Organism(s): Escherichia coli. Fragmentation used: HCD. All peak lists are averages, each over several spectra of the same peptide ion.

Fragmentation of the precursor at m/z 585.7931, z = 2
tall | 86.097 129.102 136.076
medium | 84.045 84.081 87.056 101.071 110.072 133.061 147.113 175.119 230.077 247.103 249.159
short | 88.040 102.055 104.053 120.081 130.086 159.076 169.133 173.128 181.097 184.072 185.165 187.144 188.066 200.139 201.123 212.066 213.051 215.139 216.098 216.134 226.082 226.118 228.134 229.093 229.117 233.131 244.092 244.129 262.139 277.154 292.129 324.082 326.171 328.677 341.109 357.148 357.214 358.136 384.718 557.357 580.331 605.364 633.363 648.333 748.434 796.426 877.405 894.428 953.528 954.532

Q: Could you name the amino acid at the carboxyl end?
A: It is asparagine (N).

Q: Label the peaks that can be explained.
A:
86.10 L/I immonium
136.08 Y immonium
133.06 y1
249.16 a2
84.08 K-NH3 immonium
87.06 N immonium
247.10 y2
230.08 y2-NH3
101.07 Q immonium
84.05 Q-NH3 immonium
229.09 y2-H2O
633.36 b5
88.04 D immonium
894.43 y7
358.14 y3-NH3
277.15 b2
796.43 b6
605.36 a5
877.41 y7-NH3
357.21 int KDI
357.15 y3-H2O

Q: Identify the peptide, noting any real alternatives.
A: LYKDIYQNN [secure, 99%]

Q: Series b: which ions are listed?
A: b2, b5 and b6.